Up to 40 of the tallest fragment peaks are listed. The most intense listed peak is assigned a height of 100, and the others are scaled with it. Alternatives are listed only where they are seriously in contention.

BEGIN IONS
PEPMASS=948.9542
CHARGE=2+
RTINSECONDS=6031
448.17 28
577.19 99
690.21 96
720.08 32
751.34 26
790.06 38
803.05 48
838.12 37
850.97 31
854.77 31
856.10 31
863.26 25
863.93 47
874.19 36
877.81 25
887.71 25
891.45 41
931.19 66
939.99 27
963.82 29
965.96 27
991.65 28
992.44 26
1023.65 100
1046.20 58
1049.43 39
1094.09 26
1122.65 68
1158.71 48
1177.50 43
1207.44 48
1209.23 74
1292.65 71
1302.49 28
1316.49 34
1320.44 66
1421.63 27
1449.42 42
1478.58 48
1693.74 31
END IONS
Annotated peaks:
ion	m/z
y4	448.17
y5 +E	577.19
y6 +I	690.21
y7 +I	803.05
y8 +Q	931.19
y9 +D	1046.20
y10 +M	1177.50
y11 +D	1292.65
y12 +E	1421.63
y13 +G	1478.58
y14^2 +T	790.06
y15^2 +F	863.93
b7	720.08
b8 +M	850.97
b9 +D	965.96
b10 +Q	1094.09
b11 +I	1207.44
b12 +I	1320.44
b13 +E	1449.42
b12-H2O	1302.49
p-H2O^2	939.99
Likeliest peptide: VAFTGEDMDQIIETATR (prob. 99%)
Mods: none
Theoretical neutral mass: 1895.8935 Da
Precursor mass error: +0.2 ppm
Bond coverage: 12 of 16
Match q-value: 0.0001

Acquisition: Protease for the digest: trypsin. Instrument and fragmentation method: Orbitrap Fusion Lumos, CID. Fragment tolerance: 0.5 m/z.